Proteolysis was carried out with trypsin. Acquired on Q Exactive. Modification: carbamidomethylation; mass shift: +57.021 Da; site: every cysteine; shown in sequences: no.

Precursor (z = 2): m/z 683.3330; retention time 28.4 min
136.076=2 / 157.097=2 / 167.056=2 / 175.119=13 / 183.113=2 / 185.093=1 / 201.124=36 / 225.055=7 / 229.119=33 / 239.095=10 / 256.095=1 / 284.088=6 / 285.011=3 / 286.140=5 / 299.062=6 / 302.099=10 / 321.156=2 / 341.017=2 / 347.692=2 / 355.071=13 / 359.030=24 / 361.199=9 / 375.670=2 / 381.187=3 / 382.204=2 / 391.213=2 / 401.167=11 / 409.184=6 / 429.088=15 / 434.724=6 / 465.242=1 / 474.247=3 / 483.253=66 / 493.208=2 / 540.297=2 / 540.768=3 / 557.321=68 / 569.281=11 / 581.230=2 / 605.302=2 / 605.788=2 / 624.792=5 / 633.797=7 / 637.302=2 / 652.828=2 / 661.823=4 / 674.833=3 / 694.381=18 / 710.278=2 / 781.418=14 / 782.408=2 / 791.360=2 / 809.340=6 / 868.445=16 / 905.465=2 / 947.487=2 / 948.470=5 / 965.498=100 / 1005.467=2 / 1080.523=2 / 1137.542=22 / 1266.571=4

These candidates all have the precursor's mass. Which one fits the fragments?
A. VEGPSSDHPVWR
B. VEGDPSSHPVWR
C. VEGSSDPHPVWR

Candidate B. Matching b and y ions: 14 for A, 20 for B and 14 for C.

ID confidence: almost certain
Annotated peaks: y8 at 965.498; y4 at 557.321; y8 2+ at 483.253; a2 at 201.124; b2 at 229.119; y10 at 1137.542; y5 at 694.381; y7 at 868.445; y6 at 781.418; y1 at 175.119; b4 at 401.167; y10 2+ at 569.281; int. EGD at 302.099; y2 at 361.199; y11 2+ at 633.797; y7 2+ at 434.724; int. EGD-H2O at 284.088; int. PSSH at 409.184; b8 at 809.340; b3 at 286.140; y11-H2O 2+ at 624.792; y8-NH3 at 948.470; y9 2+ at 540.768; y8-H2O 2+ at 474.247; int. PSSHPV at 605.302; y9 at 1080.523; y8-H2O at 947.487; y6 2+ at 391.213; b10 at 1005.467; y4-NH3 at 540.297; int. PS-CO at 157.097; y6-H2O 2+ at 382.204; int. PS at 185.093